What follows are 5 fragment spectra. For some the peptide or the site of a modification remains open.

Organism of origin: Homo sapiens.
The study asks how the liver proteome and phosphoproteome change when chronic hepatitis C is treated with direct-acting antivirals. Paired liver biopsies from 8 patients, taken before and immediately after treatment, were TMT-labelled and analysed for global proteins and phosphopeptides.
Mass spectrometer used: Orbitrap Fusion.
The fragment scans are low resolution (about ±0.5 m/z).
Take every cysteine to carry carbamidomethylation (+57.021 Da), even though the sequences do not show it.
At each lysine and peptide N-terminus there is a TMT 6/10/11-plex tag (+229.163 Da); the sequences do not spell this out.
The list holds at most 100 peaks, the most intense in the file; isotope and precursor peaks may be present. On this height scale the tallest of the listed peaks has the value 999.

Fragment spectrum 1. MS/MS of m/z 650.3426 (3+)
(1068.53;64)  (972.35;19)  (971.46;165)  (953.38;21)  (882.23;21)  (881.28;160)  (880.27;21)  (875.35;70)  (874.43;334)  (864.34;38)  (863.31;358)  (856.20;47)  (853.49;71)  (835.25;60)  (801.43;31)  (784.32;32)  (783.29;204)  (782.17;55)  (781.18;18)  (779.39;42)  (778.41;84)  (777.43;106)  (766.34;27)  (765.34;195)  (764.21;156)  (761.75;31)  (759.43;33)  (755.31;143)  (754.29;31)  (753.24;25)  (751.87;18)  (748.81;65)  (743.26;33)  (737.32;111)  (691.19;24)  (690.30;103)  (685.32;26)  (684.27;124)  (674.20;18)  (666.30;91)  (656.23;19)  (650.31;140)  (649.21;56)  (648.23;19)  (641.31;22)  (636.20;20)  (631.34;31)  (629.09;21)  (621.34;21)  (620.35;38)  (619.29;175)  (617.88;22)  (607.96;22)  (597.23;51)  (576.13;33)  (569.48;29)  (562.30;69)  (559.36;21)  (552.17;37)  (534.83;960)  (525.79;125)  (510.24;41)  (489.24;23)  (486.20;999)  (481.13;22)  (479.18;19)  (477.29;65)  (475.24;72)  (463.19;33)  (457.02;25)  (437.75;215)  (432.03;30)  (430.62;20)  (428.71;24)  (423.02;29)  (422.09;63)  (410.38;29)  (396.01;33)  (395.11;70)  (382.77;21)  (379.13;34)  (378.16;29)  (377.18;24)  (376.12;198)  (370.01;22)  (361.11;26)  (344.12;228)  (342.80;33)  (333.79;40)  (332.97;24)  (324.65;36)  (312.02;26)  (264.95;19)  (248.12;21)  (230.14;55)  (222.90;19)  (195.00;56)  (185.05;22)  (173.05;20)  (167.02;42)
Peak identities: 376.12 = y1 +K, 475.24 = y2 +V, 562.30 = y3 +S, 619.29 = y4 +G, 690.30 = y5 +A, 777.43 = y6 +S, 874.43 = y7 +P, 437.75 = y7++, 971.46 = y8 +P, 486.20 = y8++, 1068.53 = y9 +P, 534.83 = y9++, 755.31 = y13++, 344.12 = b1 +N, 782.17 = b5, 881.28 = b6 +V, 666.30 = b11++, 525.79 = y9-H2O++, 510.24 = b3-H3PO4, 597.23 = b4-H3PO4, 684.27 = b5-H3PO4, 764.21 = b5-H2O, 783.29 = b6-H3PO4, 863.31 = b6-H2O, 377.18 = y1 iso1, 620.35 = y4 iso1, 691.19 = y5 iso1, 784.32 = b6-H3PO4 iso1, 875.35 = y7 iso1, 882.23 = b6 iso1, 972.35 = y8 iso1
Putative peptide: NPS[+79.9663]SSVPPPSAGSVK
Confidence: 80%
Other possibilities: NPSS[+79.9663]SVPPPSAGSVK, 15%
The site of the modification is ambiguous.
Species: Homo sapiens
Observed mass: 1948.006 Da

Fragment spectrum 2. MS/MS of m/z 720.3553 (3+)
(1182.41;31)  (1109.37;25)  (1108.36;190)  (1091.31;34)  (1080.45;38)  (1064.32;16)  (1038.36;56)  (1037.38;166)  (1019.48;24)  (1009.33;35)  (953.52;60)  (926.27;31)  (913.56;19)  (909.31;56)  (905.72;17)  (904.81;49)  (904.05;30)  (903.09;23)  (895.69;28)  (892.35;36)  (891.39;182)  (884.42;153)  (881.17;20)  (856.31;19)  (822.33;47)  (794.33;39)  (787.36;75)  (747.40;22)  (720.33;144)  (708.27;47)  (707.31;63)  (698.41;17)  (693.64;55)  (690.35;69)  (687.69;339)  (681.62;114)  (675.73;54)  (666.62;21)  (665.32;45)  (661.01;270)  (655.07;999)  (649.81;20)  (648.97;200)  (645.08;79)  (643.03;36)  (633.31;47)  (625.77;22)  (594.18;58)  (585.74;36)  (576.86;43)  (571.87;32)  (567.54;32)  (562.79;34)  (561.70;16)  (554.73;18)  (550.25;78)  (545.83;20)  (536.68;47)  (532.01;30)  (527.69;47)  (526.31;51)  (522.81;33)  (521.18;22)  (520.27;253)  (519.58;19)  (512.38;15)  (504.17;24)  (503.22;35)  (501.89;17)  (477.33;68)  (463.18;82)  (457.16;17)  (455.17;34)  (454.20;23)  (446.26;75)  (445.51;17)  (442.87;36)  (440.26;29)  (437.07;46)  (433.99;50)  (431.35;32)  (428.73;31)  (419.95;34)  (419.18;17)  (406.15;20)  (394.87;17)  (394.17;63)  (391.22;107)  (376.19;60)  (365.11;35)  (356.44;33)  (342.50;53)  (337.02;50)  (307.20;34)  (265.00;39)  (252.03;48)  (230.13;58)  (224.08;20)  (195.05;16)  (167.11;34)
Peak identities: 376.19 = y1 +K, 463.18 = y2 +S, 520.27 = y3 +G, 633.31 = y4 +L, 690.35 = y5 +G, 787.36 = y6 +P, 526.31 = y8++ +PS[+79.9663], 625.77 = y10++ +QA, 594.18 = b3 +NSY, 822.33 = b5 +NN, 909.31 = b6 +S, 1037.38 = b7 +Q, 1108.36 = b8 +A, 503.22 = y3-NH3, 953.52 = y8-H3PO4, 661.01 = y11-NH3++, 891.39 = b6-H2O, 687.69 = precursor-H3PO4+++, 521.18 = y3 iso1, 892.35 = b6-H2O iso1, 1038.36 = b7 iso1, 1109.37 = b8 iso1
Putative peptide: NSYNNSQAPS[+79.9663]PGLGSK
Confidence: 99%
Other possibilities: n/a
PTMs: phosphorylation on S10
Calculated mass: 2158.0462 Da
Precursor error: -1.0 ppm
Intensity explained: 34%
Species: Homo sapiens
Observed mass: 2158.044 Da

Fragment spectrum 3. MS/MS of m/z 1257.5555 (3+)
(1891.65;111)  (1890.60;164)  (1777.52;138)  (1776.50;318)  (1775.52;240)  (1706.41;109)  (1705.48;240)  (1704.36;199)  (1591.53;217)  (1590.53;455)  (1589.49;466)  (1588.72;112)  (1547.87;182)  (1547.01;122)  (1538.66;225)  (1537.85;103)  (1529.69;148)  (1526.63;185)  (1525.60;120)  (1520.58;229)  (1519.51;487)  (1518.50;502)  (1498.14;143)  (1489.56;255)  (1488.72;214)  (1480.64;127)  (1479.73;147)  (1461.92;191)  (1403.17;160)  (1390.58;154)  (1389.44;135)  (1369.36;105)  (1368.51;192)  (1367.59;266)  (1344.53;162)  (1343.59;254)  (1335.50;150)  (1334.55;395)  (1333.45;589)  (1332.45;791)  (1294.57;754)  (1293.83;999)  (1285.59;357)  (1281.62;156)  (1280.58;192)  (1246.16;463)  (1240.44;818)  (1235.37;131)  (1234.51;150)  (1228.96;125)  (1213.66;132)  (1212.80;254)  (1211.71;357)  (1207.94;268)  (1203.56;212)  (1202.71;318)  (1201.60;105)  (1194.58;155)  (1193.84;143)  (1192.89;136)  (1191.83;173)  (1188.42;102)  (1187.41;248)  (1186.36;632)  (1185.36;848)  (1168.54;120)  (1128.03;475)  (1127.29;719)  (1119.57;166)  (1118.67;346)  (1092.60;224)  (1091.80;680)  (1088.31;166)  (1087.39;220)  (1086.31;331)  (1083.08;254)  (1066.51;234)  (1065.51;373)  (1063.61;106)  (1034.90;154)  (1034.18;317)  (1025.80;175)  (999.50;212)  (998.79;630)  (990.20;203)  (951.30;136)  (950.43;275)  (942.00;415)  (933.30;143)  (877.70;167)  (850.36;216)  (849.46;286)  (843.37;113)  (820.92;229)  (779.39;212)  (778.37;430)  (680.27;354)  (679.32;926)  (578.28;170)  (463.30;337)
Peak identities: 463.30 = y2 +SK, 578.28 = y3 +D, 679.32 = y4 +T, 778.37 = y5 +V, 849.46 = y6 +A, 950.43 = y7 +T, 1065.51 = y8 +D, 1280.58 = y10 +SQ, 1367.59 = y11 +S, 1525.60 = y13 +GT, 998.79 = y17++, 1034.18 = y18++ +A, 1091.80 = y19++ +D, 1127.29 = y20++ +A, 1293.83 = y23++ +FGE, 843.37 = b5, 1086.31 = b7 +NE, 1185.36 = b8 +V, 1332.45 = b9 +F, 1389.44 = b10 +G, 1518.50 = b11 +E, 1589.49 = b12 +A, 1775.52 = b14 +DA, 1202.71 = b20++, 1246.16 = b21++ +S, 1547.01 = b27++, 1234.51 = b9-H3PO4, 1240.44 = b22-H3PO4++, 680.27 = y4 iso1, 779.39 = y5 iso1, 951.30 = y7 iso1, 1186.36 = b8 iso1, 1235.37 = b9-H3PO4 iso1, 1281.62 = y10 iso1, 1333.45 = b9 iso1, 1368.51 = y11 iso1, 1519.51 = b11 iso1, 1590.53 = b12 iso1, 1776.50 = b14 iso1
Putative peptide: TTS[+79.9663]EDNEVFGEADANQNNGTSSQDTAVTDSK
Confidence: 55%
Other possibilities: TT[+79.9663]SEDNEVFGEADANQNNGTSSQDTAVTDSK, 25%; T[+79.9663]TSEDNEVFGEADANQNNGTSSQDTAVTDSK, 15%
The site of the modification is ambiguous.
Species: Homo sapiens
Observed mass: 3769.645 Da

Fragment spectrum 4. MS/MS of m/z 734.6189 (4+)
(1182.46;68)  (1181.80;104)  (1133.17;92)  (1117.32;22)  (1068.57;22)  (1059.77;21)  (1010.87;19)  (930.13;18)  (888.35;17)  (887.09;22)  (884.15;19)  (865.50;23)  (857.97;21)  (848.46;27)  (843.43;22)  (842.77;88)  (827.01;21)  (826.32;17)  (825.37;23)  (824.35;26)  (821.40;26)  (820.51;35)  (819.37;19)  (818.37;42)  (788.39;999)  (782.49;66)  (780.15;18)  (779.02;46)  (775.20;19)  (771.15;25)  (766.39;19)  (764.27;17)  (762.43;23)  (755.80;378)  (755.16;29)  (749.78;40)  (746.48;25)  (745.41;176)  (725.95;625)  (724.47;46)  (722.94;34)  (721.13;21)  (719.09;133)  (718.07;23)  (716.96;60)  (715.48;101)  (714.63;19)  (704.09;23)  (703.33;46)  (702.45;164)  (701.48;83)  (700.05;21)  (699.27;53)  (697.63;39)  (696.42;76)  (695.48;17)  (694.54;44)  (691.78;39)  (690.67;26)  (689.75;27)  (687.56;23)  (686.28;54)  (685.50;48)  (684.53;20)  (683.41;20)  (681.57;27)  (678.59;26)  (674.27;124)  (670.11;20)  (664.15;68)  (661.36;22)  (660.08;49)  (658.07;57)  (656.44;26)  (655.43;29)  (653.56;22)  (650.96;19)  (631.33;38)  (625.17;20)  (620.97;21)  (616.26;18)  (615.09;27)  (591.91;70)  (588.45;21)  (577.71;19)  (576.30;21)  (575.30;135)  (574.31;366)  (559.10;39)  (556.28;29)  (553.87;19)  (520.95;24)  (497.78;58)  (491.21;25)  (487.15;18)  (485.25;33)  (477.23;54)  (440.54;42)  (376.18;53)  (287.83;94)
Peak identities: 376.18 = y1 +K, 477.23 = y2 +T, 574.31 = y3 +P, 287.83 = y3++, 818.37 = y5 +DE, 485.25 = b3 +IAA, 745.41 = b16+++, 1181.80 = b17++ +E, 788.39 = b17+++, 755.80 = b17-H3PO4+++, 674.27 = y10-H3PO4++ or b15-H3PO4+++, 575.30 = y3 iso1, 819.37 = y5 iso1
Putative peptide: IAAPELHKGDS[+79.9663]DSEEDEPTK
Confidence: 65%
Other possibilities: IAAPELHKGDSDS[+79.9663]EEDEPTK, 35%
The site of the modification is ambiguous.
Species: Homo sapiens
Observed mass: 2934.446 Da

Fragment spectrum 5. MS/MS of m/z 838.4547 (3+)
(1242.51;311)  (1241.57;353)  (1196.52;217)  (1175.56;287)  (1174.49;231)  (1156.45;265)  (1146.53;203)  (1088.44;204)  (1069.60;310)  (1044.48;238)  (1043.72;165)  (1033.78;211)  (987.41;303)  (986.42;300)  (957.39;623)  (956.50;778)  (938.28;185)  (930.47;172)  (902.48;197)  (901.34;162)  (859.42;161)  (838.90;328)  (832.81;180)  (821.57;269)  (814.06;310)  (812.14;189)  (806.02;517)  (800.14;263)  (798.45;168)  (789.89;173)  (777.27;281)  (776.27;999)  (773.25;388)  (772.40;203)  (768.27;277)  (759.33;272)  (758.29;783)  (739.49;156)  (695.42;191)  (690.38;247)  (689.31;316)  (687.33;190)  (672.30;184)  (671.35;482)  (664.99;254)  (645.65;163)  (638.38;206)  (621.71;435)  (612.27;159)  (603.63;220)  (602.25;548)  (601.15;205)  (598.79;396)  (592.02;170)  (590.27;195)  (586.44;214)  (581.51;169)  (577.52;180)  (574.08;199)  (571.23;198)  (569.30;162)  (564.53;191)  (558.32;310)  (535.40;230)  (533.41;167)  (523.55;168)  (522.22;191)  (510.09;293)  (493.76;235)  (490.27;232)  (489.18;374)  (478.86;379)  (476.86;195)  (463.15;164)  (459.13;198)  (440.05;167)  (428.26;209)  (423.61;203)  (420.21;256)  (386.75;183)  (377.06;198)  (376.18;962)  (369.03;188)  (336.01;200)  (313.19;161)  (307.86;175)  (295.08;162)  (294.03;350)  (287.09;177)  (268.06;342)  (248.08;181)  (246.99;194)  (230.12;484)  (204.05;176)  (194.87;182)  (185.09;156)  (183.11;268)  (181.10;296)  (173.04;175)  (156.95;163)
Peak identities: 376.18 = y1 +K, 489.18 = y2 +L, 957.39 = y6, 571.23 = y8++ +SP, 1242.51 = y9 +T, 602.25 = b4, 689.31 = b5 +S, 776.27 = b6 +S, 986.42 = b8 +PL, 1174.49 = b10 +TS, 1069.60 = b19++, 558.32 = y3-H3PO4, 671.35 = y4-H3PO4, 772.40 = y5-H3PO4, 859.42 = y6-H3PO4, 758.29 = b6-H2O, 621.71 = y9++ or y10-H3PO4++, 956.50 = y16++ or y7-H3PO4, 806.02 = precursor-H3PO4+++, 377.06 = y1 iso1, 672.30 = y4-H3PO4 iso1, 759.33 = b6-H2O iso1, 777.27 = b6 iso1
Putative peptide: TATVSSPLTSPTSPSTLS[+79.9663]LK
Confidence: 98%
Other possibilities: n/a
PTMs: phosphorylation on S18
Calculated mass: 2512.3443 Da
Precursor error: -0.8 ppm
Intensity explained: 36%
Species: Homo sapiens
Observed mass: 2512.342 Da